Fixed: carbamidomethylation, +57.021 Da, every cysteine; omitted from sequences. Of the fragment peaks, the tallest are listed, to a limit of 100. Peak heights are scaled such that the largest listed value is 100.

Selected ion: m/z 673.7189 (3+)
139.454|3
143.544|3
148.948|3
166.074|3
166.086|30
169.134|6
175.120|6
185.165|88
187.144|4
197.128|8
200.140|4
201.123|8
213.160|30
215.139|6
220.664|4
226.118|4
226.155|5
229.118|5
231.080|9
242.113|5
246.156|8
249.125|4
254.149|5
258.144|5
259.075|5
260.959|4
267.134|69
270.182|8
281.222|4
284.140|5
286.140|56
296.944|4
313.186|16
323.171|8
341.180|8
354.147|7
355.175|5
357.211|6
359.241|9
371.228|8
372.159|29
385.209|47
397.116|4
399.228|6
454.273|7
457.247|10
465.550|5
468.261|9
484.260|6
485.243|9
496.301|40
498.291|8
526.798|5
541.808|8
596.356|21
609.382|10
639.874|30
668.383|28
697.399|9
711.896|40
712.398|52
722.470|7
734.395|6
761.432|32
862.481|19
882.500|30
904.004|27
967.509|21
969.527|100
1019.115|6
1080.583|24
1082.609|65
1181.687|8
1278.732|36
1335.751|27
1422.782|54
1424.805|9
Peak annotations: 169.134 is int PV-CO; 175.120 is y1; 185.165 is a2; 197.128 is int PV; 201.123 is int LS; 213.160 is b2; 229.118 is int DI; 242.113 is int SGP; 246.156 is y2; 254.149 is int GPV; 270.182 is b3; 286.140 is int LGD; 341.180 is int VSGP; 357.211 is a4; 359.241 is y3; 385.209 is b4; 399.228 is int LGDI; 496.301 is y4; 498.291 is b5; 541.808 is y9++; 609.382 is y5; 639.874 is y11++; 668.383 is y12++; 711.896 is y13++; 712.398 is y13++ 13C; 722.470 is y6; 761.432 is y14++; 882.500 is y7; 904.004 is y17++; 969.527 is y8; 1082.609 is y9; 1181.687 is y10; 1278.732 is y11; 1335.751 is y12; 1422.782 is y13
Rank 1: VLGDIVSGPVLSCLLHIAR [0.99]
Modified residues: only the fixed ones | Mass error: +0.1 ppm | Bond coverage: 17 of 18 | Source protein: WD repeat-containing protein 81 (WDR81, Q562E7) | Position in protein: 1286-1304 | Residues the ladder does not order: V1-L2

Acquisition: The sample originates from Homo sapiens. The sample: run type: fraction series; strain: Hep3B; material: cells; health: hepatocellular carcinoma; method: Q Exactive, data-dependent LC-MS/MS; fraction: fraction 22. Precursor fragmentation: HCD.